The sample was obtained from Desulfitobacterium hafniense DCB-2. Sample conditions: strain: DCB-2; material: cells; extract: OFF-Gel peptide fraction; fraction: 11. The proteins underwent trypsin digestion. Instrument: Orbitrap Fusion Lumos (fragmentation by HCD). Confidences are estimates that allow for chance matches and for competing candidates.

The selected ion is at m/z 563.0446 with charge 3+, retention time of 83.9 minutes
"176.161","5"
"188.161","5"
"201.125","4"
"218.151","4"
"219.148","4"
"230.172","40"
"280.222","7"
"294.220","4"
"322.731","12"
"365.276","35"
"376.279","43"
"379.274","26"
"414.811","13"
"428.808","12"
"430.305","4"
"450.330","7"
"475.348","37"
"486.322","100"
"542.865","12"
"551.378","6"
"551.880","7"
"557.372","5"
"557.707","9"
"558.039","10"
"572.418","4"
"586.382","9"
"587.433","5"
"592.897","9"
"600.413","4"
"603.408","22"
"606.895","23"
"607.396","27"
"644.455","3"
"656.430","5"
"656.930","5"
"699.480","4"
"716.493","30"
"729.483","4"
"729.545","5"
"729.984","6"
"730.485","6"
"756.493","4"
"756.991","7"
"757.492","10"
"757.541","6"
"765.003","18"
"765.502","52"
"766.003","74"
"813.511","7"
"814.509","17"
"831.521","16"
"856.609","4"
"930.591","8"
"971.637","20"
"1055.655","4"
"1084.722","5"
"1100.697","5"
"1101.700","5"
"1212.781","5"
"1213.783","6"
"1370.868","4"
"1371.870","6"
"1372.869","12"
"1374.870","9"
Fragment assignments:
m/z 230.172: whole tag
m/z 294.220: b1^2
m/z 322.731: b2^2
m/z 376.279: y1
m/z 379.274: b3^2
m/z 428.808: b4^2
m/z 475.348: y2
m/z 486.322: b5^2
m/z 542.865: b6^2
m/z 557.372: p-NH3^3
m/z 557.707: p-NH3^3 isotope
m/z 558.039: p-NH3^3 2nd isotope
m/z 586.382: y3-NH3
m/z 587.433: b1
m/z 603.408: y3
m/z 606.895: b7^2
m/z 607.396: b7^2 isotope
m/z 644.455: b2
m/z 656.430: b8^2
m/z 656.930: b8^2 isotope
m/z 716.493: y4
m/z 729.545: a3
m/z 757.541: b3
m/z 813.511: y5-H2O
m/z 831.521: y5
m/z 856.609: b4
m/z 930.591: y6
m/z 971.637: b5
m/z 1084.722: b6
m/z 1100.697: y8
m/z 1101.700: y8 isotope
m/z 1212.781: b7
m/z 1213.783: b7 isotope
Best candidate: (+229.16)-K(+229.16)GLVDLQVK(+229.16) (prob. 0.99)
PTMs: a TMT 6/10/11-plex tag on the N-terminus, a TMT 6/10/11-plex tag on K1 and a TMT 6/10/11-plex tag on K9; Elemental formula: C69[13C]12H142N15[15N]3O19; Monoisotopic mass: 1686.1012 Da; Error: +6.4 ppm; Matched intensity: 60%; Cleavages seen: 8 of 8; Protein: Uncharacterized protein (Dhaf_1512, B8FP39)